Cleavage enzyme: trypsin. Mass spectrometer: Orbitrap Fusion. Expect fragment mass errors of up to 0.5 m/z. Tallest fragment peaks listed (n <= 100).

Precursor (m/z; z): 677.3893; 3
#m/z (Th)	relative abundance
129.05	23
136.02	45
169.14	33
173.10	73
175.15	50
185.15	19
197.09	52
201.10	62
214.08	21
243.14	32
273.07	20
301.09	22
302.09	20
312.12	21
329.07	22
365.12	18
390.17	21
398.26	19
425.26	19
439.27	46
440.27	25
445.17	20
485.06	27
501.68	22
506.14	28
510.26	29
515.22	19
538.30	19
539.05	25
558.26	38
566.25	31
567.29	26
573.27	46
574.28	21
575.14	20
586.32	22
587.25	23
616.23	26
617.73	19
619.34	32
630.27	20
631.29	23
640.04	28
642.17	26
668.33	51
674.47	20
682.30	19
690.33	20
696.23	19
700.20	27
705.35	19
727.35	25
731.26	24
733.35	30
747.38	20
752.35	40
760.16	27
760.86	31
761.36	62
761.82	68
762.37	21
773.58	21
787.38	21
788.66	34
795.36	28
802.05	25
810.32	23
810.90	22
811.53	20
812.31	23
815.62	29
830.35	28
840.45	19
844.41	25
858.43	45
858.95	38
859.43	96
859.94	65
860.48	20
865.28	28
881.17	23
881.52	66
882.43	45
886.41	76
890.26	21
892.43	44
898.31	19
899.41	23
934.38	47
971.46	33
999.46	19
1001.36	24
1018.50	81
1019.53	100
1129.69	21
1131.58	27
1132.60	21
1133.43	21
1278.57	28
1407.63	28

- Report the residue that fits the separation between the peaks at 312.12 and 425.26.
  Subtraction gives 113.14, which matches the residue mass of leucine or isoleucine (L/I) (113.08).

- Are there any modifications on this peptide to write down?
  None.

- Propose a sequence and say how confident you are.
  - SLLPVLEFIHSQQIIHR, 99%

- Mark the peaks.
  y1 (175.15), y2 (312.12), y3 (425.26), y4 (538.30), y7 (881.52), y8 (1018.50), y9 (1131.58), y9^2 (566.25), y10 (1278.57), y10^2 (640.04), y11 (1407.63), y12^2 (761.36), y13^2 (810.32), y14^2 (859.43), y14^3 (573.27), b2 (201.10), b7 (752.35), b8 (899.41), b13^2 (747.38), b15^2 (859.94), a2 (173.10), b5 or y8^2 (510.26), b11^2 or b16^3 (619.34), y7 M+1 (882.43), y9 M+1 (1132.60)

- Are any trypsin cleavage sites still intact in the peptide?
  Missed cleavages: none.

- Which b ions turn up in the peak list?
  b2, b7, b8, b13 and b15.

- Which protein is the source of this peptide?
  Serine/threonine protein kinase (Tery_4351, Q10WN1), residues 151 to 167.

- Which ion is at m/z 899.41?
  m/z 899.41 is identified as b8, representing the first 8 residues (SLLPVLEF), charge 1+.